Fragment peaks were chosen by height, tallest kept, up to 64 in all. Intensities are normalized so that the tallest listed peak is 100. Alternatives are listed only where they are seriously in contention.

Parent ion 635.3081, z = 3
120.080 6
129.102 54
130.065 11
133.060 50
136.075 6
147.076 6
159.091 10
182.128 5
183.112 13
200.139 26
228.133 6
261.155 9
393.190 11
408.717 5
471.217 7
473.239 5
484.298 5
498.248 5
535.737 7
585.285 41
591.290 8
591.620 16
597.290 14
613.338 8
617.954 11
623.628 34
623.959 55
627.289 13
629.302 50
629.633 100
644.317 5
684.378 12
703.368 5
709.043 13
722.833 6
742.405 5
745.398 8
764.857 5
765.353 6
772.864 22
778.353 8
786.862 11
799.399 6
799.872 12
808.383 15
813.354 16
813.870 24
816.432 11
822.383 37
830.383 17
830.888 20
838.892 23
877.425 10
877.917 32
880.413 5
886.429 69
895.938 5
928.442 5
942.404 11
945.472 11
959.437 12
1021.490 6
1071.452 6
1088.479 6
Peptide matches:
1. QVMREWEEAERQAKN (prob. 99%)
Mods: none
Calculated mass: 1902.9006 Da
Mass error: +1.0 ppm
Matched intensity: 57%
Observed mass: 1902.902 Da
Ion assignments:
ion	m/z
y1	133.060
immonium W	159.091
a2	200.139
b2	228.133
y2	261.155
y7++	408.717
b7-H2O++	471.217
y8++	473.239
int(RQAK)	484.298
b4-NH3	498.248
b8-H2O++	535.737
b5-NH3	627.289
precursor-H2O+++	629.302
precursor-NH3+++	629.633
b5	644.317
b11++	722.833
y6	745.398
y12-NH3++	764.857
y12-NH3++ isotope	765.353
b12-NH3++	778.353
b12++	786.862
y7-NH3	799.399
b13-NH3++	813.870
y7	816.432
b13++	822.383
y13++	838.892
b14-H2O++	877.425
b14-NH3++	877.917
b14++	886.429
y8-NH3	928.442
b7-NH3	942.404
y8	945.472
b7	959.437
b8-NH3	1071.452
b8	1088.479

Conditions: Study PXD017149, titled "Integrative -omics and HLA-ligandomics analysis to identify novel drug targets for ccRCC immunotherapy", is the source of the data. The biological material was derived from Homo sapiens. Recorded for this sample: material: tumor tissue; clinical group: clear cell renal cell carcinoma; extract: HLA class II peptides (Tü39 and L243 immunoprecipitation). Data were acquired on peptides that had not been treated with a protease. Recorded with HCD fragmentation (instrument: LTQ Orbitrap).